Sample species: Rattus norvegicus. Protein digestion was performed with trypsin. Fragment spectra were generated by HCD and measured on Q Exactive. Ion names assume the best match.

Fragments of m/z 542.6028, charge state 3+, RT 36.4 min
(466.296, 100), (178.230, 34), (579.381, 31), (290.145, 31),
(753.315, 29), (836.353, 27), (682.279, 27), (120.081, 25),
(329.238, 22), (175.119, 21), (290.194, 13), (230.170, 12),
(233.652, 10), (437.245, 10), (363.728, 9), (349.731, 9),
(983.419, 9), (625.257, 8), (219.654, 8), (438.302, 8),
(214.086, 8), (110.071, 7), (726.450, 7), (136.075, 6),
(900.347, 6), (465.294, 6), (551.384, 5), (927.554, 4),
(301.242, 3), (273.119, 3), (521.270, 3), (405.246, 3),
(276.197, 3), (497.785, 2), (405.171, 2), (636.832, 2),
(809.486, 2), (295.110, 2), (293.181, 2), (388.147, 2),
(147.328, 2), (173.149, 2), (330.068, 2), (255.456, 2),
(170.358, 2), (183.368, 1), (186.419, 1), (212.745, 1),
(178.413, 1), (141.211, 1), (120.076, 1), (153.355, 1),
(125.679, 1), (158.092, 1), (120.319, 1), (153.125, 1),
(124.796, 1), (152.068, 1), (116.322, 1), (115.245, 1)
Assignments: 110.071: H immonium; 120.081: F immonium; 136.075: Y immonium; 158.092: y1-NH3; 175.119: y1; 230.170: intact tag; 233.652: b2^2; 273.119: y2-NH3; 290.145: y2; 290.194: b3^2; 295.110: int(FM[+15.9949]); 301.242: a1; 329.238: b1; 363.728: b4^2; 388.147: y3-NH3; 405.171: y3; 437.245: b5^2; 438.302: a2; 466.296: b2; 521.270: p-CH4SO^3; 551.384: a3; 579.381: b3; 625.257: y5; 682.279: y6; 726.450: b4; 753.315: y7; 809.486: b5-CH4SO; 836.353: y8-CH4SO; 900.347: y8; 983.419: y9-CH4SO
Peptide call: [+229.1629]-VHLFM[+15.9949]AGGYDDR
Confidence in the match: 99%
Mods: a TMT 6/10/11-plex tag on the N-terminus and oxidation on M5
Chemical formula: C69[13C]4H109N18[15N]O21S
Precursor error: -0.3 ppm
Share of listed intensity explained: 81%
Backbone bonds with an ion: 10 of 11
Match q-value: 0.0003
From protein: Alpha-1,3/1,6-mannosyltransferase ALG2 (Alg2, A6KJG8)
Organism: Rattus norvegicus
Neutral mass: 1624.787 Da